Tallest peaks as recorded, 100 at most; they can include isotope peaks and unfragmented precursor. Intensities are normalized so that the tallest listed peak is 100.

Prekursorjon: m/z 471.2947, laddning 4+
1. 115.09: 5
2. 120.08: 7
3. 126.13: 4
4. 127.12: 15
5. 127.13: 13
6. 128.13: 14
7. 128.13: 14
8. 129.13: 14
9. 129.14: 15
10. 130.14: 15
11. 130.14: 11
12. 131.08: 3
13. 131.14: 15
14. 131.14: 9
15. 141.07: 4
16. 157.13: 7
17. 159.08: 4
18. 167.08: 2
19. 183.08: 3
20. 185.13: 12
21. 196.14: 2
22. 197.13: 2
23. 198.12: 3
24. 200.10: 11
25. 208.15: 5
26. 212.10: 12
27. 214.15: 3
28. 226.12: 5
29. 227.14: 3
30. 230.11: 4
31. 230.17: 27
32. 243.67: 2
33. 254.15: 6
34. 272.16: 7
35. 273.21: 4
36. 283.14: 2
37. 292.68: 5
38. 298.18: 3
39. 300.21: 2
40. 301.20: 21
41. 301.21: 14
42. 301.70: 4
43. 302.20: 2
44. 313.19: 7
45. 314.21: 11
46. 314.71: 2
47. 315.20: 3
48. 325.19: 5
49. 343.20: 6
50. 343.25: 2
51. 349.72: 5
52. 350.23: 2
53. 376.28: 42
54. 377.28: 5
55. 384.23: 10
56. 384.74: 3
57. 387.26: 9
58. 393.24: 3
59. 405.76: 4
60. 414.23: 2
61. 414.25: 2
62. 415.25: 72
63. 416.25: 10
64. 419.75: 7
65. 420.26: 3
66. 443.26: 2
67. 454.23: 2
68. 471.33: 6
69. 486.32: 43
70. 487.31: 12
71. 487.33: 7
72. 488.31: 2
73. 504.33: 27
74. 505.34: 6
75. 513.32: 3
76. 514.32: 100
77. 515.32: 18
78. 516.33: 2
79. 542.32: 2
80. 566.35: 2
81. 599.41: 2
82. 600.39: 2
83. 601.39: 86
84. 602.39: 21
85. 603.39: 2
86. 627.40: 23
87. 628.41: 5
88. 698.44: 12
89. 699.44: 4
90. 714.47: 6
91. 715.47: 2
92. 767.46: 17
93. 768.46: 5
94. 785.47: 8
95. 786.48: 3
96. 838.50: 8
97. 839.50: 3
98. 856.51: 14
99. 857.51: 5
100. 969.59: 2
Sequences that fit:
- [TMT6plex]-ANVIASALAQIPQK[TMT6plex] (confidence 0.99)
Modified residues: a TMT 6/10/11-plex tag on the N-terminus and a TMT 6/10/11-plex tag on K14
Molecular formula: C79[13C]8H150N20[15N]2O23
Precursor error: +2.3 ppm
Share of listed intensity explained: 88%
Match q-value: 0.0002
Protein's organism: Homo sapiens
Observed mass: 1881.150 Da
Ions assigned: tag reporter = 126.13 | tag reporter = 127.12 | tag reporter = 127.13 | tag reporter = 128.13 | tag reporter = 128.13 | tag reporter = 129.13 | tag reporter = 129.14 | tag reporter = 130.14 | tag reporter = 130.14 | int(AS-CO) = 131.08 | tag reporter = 131.14 | tag reporter = 131.14 | int(AS-H2O) = 141.07 | int(IA-CO) = 157.13 | int(AS) = 159.08 | int(IA) = 185.13 | int(PQ-CO) = 198.12 | int(AQ) = 200.10 | int(ASA-H2O) = 212.10 | int(PQ) = 226.12 | int(ASA) = 230.11 | tag ion = 230.17 | int(IAS-H2O) = 254.15 | int(IAS) = 272.16 | a(1) = 273.21 | y(3)-NH3++ = 292.68 | y(3)++ = 301.20 | b(1) = 301.21 | y(3)++ isotope = 301.70 | y(3)++ 2nd isotope = 302.20 | int(LAQ) = 313.19 | int(IASA) = 343.20 | y(1) = 376.28 | y(1) isotope = 377.28 | a(2) = 387.26 | b(2) = 415.25 | b(2) isotope = 416.25 | a(3) = 486.32 | y(2)-NH3 = 487.31 | a(3) isotope = 487.33 | y(2)-NH3 isotope = 488.31 | y(2) = 504.33 | y(2) isotope = 505.34 | b(3) = 514.32 | b(3) isotope = 515.32 | b(3) 2nd isotope = 516.33 | a(4) = 599.41 | y(3) = 601.39 | y(3) isotope = 602.39 | y(3) 2nd isotope = 603.39 | b(4) = 627.40 | b(4) isotope = 628.41 | b(5) = 698.44 | b(5) isotope = 699.44 | y(4) = 714.47 | y(4) isotope = 715.47 | b(6)-H2O = 767.46 | b(6)-H2O isotope = 768.46 | b(6) = 785.47 | b(6) isotope = 786.48 | b(7)-H2O = 838.50 | b(7)-H2O isotope = 839.50 | b(7) = 856.51 | b(7) isotope = 857.51 | b(8) = 969.59

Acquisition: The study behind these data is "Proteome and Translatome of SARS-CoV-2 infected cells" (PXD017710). The sample was sourced from Homo sapiens. Sample conditions: run type: fraction series; material: cells; fraction: 8. Protein digestion was performed with trypsin. Recorded with HCD fragmentation (instrument: Q Exactive HF).